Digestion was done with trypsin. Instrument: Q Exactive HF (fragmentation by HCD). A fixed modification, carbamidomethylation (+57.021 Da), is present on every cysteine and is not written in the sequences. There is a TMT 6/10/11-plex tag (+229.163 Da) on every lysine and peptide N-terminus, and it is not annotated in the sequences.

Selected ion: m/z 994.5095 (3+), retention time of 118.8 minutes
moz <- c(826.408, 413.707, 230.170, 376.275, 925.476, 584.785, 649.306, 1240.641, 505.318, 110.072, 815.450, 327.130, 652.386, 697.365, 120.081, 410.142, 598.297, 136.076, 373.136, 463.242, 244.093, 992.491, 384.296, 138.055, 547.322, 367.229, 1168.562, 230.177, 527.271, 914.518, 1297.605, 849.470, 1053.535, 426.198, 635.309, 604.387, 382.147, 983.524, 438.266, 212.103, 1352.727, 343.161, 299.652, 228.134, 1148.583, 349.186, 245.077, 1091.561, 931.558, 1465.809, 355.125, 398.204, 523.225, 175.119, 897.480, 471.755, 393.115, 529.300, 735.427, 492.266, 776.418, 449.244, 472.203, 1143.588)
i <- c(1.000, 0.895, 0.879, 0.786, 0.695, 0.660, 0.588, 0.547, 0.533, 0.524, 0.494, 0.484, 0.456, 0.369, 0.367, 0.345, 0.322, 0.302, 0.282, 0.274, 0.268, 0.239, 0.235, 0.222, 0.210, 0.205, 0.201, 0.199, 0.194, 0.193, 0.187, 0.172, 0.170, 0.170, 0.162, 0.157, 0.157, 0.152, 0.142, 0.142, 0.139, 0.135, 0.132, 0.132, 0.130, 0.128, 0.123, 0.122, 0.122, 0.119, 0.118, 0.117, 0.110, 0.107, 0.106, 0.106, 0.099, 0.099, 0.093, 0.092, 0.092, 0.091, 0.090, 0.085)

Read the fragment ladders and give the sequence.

The precursor ion at m/z 994.5095 carries charge 3+, so its neutral mass is 2980.507 Da.

The y series goes from the C-terminus, and its starting value is water plus a proton (19.018):
y1 376.275: +357.257 = K(+229.16)
y2 505.318: +129.043 = E
y3 652.386: +147.068 = F
y4 815.450: +163.064 = Y
y5 914.518: +99.068 = V
y7 1143.588: +229.070 = maybe D + N; order not shown
y8 1240.641: +97.053 = P
Between the last y ion and the whole peptide (MH+): 1740.87 = residues not identified by this step

The b ions, taken from the N-terminus, build up from a proton (1.007):
b1 367.229: +366.222 = H with the terminal +229.16
b2 438.266: +71.037 = A
b3 598.297: +160.031 = C(+57.02)
b4 697.365: +99.068 = V
b5 826.408: +129.043 = E
b6 925.476: +99.068 = V
b7 1053.535: +128.059 = Q
b8 1168.562: +115.027 = D
b9 1297.605: +129.043 = E

Joining the ladders at b 1297.605 and y 1240.641: 444.28 = maybe K(+229.16) + S; order not shown

Sequence with mass gaps: HACVEVQDE<444.28>P<229.070>VYFEK.

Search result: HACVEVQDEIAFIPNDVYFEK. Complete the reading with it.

444.28 Da is IAFI, whose residues add up to 444.274.
229.070 Da is ND, whose residues add up to 229.070.
Total: 2980.505 Da calculated, 2980.507 Da from the precursor.

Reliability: almost certain, 99%
Fragment assignments:
ion	m/z
y1	376.275
y2	505.318
y3	652.386
y4	815.450
y5	914.518
y7	1143.588
y8	1240.641
b1	367.229
b2	438.266
b3	598.297
b3 2+	299.652
b4	697.365
b4 2+	349.186
b5	826.408
b5 2+	413.707
b6	925.476
b6 2+	463.242
b7	1053.535
b7 2+	527.271
b8	1168.562
b8 2+	584.785
b9	1297.605
b9 2+	649.306
a6	897.480
PN internal	212.103
VQ internal	228.134
QD internal	244.093
DE internal	245.077
PND internal	327.130
VQD internal	343.161
QDE-H2O internal	355.125
QDE internal	373.136
PNDV internal	426.198
EVQD internal	472.203
immonium H	110.072
immonium F	120.081
immonium Y	136.076
intact tag	230.170